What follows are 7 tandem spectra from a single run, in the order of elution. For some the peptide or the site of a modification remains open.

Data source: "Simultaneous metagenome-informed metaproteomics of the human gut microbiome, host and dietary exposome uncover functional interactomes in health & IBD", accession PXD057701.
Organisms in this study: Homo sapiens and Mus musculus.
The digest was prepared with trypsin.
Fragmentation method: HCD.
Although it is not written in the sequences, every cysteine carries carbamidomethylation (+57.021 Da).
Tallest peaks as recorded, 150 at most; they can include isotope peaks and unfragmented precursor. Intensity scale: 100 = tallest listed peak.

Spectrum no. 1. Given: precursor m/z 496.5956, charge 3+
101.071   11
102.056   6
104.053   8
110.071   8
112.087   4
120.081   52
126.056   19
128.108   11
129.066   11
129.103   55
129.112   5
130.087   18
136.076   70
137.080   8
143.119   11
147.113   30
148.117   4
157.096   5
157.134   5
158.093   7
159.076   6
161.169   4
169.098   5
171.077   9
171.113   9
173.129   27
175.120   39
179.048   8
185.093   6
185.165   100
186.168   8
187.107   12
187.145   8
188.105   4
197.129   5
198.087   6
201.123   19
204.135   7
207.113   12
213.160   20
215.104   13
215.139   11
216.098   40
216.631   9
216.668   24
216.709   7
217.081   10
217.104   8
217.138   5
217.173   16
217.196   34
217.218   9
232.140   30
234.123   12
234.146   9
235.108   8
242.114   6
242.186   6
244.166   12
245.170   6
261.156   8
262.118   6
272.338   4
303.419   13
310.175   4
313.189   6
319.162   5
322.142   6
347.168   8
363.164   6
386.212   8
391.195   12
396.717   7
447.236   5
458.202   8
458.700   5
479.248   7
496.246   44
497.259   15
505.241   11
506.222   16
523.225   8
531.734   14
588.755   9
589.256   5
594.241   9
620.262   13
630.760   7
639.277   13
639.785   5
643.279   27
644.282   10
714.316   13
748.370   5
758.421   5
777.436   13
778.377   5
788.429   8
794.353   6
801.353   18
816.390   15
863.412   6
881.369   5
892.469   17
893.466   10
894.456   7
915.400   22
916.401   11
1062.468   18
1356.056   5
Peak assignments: nothing assigned
Likeliest peptide: unknown
Seems to contain ions of: VITNFNSAHDTDR (3+, m/z 497.24): 175.120 = y1+, 213.160 = b2+, 391.195 = y3+, 506.222 = y4+, 643.279 = y5+, 714.316 = y6+, 801.353 = y7+

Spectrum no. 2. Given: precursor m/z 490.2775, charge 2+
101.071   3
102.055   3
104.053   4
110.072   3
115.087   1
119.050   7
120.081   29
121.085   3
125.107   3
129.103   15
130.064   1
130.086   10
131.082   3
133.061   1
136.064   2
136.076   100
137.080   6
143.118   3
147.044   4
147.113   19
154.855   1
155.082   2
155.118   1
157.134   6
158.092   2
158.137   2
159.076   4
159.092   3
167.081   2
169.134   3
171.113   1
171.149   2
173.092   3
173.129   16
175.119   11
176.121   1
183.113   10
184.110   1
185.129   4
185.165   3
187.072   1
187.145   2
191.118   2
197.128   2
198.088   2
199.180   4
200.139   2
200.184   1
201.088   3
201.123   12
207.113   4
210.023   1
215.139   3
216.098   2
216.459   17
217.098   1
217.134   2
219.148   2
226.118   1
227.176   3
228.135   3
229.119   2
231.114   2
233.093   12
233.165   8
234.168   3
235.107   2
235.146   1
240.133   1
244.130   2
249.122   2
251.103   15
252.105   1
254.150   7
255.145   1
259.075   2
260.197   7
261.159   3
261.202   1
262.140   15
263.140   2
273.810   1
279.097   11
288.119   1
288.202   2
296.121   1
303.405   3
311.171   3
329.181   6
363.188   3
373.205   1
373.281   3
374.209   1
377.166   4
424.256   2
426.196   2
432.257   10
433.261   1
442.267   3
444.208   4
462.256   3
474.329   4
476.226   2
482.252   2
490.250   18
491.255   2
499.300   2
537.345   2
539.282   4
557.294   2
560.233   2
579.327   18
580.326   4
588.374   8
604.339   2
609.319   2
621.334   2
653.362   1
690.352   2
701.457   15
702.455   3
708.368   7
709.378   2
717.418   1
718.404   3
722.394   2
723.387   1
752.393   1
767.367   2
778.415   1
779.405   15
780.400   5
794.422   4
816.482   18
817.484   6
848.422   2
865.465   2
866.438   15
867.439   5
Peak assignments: 147.113 = y1+, 260.197 = y2+, 373.281 = y3+, 474.329 = y4+, 588.374 = y5+, 701.457 = y6+, 816.482 = y7+, 279.097 = b2+, 129.103 = y1-H2O+, 130.086 = y1-NH3+, 251.103 = a2+, 311.171 = int(LNT-H2O), 329.181 = int(LNT), 442.267 = int(LNTL), 444.208 = int(DLNT), 136.076 = imm. Y, 137.080 = imm. Y iso1, 252.105 = a2+ iso1, 261.202 = y2+ iso1, 702.455 = y6+ iso1, 817.484 = y7+ iso1
Likeliest peptide: YDLNTLLK
Estimated probability: 98%
Other candidates: n/a
PTMs: none; Calculated monoisotopic mass: 978.5386 Da; Mass error: +1.9 ppm; Bonds covered: 7 of 7; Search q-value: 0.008

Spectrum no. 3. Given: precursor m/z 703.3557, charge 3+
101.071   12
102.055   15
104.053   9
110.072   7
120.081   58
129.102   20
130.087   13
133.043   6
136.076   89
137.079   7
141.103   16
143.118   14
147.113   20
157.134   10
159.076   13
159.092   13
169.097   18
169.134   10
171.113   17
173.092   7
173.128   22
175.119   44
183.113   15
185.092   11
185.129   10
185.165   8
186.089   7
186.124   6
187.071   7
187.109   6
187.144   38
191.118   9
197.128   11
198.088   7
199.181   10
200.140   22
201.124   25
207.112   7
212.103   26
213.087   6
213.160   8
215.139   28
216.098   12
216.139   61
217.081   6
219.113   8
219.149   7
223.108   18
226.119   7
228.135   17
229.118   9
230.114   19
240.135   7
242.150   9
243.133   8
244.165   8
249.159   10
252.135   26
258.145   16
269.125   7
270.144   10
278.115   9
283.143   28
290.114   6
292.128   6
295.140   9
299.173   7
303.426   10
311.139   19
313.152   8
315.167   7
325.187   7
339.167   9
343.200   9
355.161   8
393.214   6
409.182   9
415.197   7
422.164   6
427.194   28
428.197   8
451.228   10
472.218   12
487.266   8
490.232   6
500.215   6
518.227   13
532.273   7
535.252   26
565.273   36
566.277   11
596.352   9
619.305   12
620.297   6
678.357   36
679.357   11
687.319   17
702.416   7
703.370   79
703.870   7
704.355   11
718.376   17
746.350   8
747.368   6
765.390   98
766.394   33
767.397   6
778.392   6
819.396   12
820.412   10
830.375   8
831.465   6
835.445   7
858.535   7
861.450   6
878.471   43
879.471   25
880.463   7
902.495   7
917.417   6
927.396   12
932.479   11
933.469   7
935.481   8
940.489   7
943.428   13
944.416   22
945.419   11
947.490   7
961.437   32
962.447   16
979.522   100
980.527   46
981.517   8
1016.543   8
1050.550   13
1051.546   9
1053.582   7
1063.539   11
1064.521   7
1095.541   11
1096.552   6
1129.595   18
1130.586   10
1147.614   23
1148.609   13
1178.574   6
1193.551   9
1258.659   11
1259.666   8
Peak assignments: nothing assigned
Likeliest peptide: none found

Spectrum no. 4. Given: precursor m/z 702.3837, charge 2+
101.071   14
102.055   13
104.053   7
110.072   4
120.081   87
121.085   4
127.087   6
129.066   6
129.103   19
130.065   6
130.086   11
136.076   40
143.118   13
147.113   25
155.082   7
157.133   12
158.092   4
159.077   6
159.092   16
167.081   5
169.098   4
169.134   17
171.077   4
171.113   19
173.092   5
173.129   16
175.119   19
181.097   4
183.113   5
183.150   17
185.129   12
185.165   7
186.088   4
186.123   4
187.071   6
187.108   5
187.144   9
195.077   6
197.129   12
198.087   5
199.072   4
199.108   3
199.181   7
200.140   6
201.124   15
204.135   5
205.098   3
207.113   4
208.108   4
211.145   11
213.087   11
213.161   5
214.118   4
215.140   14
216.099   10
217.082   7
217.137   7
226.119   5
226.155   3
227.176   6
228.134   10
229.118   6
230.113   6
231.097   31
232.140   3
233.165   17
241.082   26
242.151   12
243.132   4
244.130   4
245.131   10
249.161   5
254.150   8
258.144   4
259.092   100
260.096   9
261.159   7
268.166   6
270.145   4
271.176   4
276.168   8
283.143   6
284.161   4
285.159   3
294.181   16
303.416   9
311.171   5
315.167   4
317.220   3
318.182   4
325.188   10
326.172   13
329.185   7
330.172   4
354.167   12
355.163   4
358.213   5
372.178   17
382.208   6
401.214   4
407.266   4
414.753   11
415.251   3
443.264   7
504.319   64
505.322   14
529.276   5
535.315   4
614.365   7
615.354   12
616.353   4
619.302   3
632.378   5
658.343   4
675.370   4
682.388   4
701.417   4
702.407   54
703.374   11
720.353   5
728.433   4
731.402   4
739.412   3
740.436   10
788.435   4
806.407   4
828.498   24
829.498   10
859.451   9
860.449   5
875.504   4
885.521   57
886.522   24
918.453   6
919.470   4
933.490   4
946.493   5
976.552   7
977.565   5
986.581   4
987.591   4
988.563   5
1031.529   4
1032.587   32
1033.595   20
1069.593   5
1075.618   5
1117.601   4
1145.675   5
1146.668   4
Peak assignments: 147.113 = y1+, 294.181 = y2+, 407.266 = y3+, 504.319 = y4+, 632.378 = y5+, 828.498 = y7+, 414.753 = y7++, 885.521 = y8+, 443.264 = y8++, 1032.587 = y9+, 1145.675 = y10+, 259.092 = b2+, 372.178 = b3+, 129.103 = y1-H2O+, 130.086 = y1-NH3+, 615.354 = y5-NH3+, 241.082 = b2-H2O+, 354.167 = b3-H2O+, 102.055 = a1+, 231.097 = a2+, 127.087 = int(GP-CO), 155.082 = int(GP), 169.134 = int(PV-CO), 183.150 = int(PL-CO), 197.129 = int(PV), 200.140 = int(VQ-CO), 205.098 = int(FG), 211.145 = int(PL), 226.119 = int(QP), 228.134 = int(VQ), 233.165 = int(IF-CO), 254.150 = int(GPV), 261.159 = int(IF), 318.182 = int(IFG), 325.188 = int(PVQ), 358.213 = int(PLF), 382.208 = int(GPVQ), 682.388 = int(PVQPLF), 101.071 = imm. Q, 120.081 = imm. F, 121.085 = imm. F iso1, 260.096 = b2+ iso1, 415.251 = y7++ iso1, 505.322 = y4+ iso1, 616.353 = y5-NH3+ iso1, 829.498 = y7+ iso1, 886.522 = y8+ iso1, 1033.595 = y9+ iso1
Likeliest peptide: EEIFGPVQPLFK
Estimated probability: 98%
Other candidates: n/a
PTMs: none; Calculated monoisotopic mass: 1402.7497 Da; Mass error: +2.3 ppm; Bonds covered: 9 of 11; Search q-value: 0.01

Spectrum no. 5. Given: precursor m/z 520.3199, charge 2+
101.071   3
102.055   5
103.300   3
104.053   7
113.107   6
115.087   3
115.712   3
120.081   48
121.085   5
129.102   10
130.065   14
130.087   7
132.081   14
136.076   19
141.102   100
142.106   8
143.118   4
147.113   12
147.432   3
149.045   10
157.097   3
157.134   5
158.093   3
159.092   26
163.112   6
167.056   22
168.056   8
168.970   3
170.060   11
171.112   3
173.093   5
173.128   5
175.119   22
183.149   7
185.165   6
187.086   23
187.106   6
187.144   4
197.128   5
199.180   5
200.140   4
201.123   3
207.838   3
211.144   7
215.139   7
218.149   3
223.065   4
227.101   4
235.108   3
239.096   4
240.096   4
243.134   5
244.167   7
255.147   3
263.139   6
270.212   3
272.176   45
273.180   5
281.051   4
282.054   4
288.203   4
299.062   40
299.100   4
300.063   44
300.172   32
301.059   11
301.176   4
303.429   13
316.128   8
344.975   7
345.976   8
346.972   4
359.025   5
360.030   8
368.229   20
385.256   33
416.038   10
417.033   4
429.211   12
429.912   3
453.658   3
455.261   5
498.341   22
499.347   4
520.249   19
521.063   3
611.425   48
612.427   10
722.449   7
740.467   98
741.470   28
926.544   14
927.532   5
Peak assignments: 175.119 = y1+, 385.256 = y3+, 498.341 = y4+, 611.425 = y5+, 316.128 = b2+, 429.211 = b3+, 158.093 = y1-NH3+, 255.147 = y2-NH3+, 368.229 = y3-NH3+, 102.055 = imm. E, 159.092 = imm. W, 499.347 = y4+ iso1, 612.427 = y5+ iso1
Likeliest peptide: WELLLLPR
Estimated probability: 90%
Other candidates: n/a
PTMs: none; Calculated monoisotopic mass: 1038.6226 Da; Mass error: +2.5 ppm; Bonds covered: 5 of 7; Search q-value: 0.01

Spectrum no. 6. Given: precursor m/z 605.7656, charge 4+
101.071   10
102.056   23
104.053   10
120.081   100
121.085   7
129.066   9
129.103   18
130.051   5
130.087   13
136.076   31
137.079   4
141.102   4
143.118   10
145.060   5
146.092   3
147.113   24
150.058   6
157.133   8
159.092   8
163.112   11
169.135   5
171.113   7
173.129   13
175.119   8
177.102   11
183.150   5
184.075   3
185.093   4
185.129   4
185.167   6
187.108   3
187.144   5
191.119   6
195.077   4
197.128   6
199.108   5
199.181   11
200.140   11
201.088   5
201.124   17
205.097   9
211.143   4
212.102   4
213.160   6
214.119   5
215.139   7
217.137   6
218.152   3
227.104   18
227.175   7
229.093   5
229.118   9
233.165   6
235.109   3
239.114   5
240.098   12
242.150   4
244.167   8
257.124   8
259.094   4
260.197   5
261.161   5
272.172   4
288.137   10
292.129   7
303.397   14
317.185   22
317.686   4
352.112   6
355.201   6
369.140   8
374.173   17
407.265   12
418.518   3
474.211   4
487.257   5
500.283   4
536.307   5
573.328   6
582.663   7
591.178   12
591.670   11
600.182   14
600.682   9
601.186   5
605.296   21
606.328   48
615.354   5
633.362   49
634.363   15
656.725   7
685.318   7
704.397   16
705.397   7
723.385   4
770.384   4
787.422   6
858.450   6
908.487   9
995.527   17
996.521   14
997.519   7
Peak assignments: nothing assigned
Likeliest peptide: unassigned

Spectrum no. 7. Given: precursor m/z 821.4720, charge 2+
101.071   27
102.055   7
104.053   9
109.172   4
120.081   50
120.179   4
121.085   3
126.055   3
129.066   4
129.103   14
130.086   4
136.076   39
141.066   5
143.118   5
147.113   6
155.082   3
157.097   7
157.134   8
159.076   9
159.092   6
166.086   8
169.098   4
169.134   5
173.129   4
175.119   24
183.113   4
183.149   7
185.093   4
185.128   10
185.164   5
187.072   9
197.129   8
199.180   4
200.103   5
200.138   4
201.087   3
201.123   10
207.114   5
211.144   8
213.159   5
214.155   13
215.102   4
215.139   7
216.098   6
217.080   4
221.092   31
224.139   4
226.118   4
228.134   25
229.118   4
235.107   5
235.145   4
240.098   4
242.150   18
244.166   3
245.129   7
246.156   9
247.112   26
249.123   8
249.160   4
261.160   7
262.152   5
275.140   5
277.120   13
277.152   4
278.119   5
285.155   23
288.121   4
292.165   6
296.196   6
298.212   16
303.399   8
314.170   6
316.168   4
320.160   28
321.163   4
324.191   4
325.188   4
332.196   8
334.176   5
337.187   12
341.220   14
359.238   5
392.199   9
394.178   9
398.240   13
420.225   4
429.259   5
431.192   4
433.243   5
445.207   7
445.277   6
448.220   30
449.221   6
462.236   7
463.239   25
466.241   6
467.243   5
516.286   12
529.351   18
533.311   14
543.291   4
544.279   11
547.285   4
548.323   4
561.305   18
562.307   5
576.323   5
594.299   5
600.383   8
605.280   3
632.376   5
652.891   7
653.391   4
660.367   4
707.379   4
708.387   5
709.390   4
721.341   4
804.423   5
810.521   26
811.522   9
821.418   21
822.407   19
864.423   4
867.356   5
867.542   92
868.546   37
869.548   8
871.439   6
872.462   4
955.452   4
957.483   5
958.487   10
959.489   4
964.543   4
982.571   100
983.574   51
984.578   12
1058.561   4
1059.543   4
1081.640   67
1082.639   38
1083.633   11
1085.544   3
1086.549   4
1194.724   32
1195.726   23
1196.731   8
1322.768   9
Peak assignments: nothing assigned
Likeliest peptide: no reliable match
Seems to contain ions of: FESFFLSSTEAQQSYLQGFSR (3+, m/z 820.39): 175.119 = y1+, 262.152 = y2+, 277.120 = b2+, 466.241 = y4+, 594.299 = y5+, 707.379 = y6+, 957.483 = y8+, 1085.544 = y9+